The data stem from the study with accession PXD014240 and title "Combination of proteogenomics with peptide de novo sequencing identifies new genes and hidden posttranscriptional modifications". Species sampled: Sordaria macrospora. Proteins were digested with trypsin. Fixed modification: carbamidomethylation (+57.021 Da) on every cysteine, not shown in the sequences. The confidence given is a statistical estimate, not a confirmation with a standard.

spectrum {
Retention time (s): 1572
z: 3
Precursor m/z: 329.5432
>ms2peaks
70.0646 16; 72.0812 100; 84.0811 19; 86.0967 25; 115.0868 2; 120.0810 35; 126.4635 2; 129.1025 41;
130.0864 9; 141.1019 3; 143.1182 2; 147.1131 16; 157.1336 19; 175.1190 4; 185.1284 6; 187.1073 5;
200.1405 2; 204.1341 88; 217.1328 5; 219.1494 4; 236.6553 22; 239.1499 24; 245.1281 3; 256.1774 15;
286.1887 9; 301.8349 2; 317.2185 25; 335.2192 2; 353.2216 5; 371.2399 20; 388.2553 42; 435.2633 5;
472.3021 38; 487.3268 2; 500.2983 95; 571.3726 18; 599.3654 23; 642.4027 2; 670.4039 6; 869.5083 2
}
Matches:
1) VRPFVAIGK (very strong, 99%)
Formula: C47H79N13O10
Explained intensity: 89%
Backbone bonds with an ion: 6 of 8
Protein: FAD-binding PCMH-type domain-containing protein (SMACR_06795, A0A8S8ZPL7)
Position in protein: 432-440
Order not shown by the fragments: V1-R2, P3-F4
Fragment ions: 70.06 [Imm-P] | 72.08 [Imm-V] | 84.08 [Imm-K-NH3] | 86.10 [Imm-L/I] | 120.08 [b2-NH3^2] | 129.10 [y1-H2O] | 130.09 [y1-NH3] | 147.11 [y1] | 157.13 [int AI-CO] | 185.13 [int AI] | 187.11 [y2-NH3] | 204.13 [y2] | 217.13 [int PF-CO] | 239.15 [b2-NH3] | 245.13 [int PF] | 256.18 [b2] | 317.22 [y3] | 335.22 [b3-H2O] | 388.26 [y4] | 472.30 [a4] | 487.33 [y5] | 500.30 [b4] | 571.37 [a5] | 599.37 [b5] | 670.40 [b6]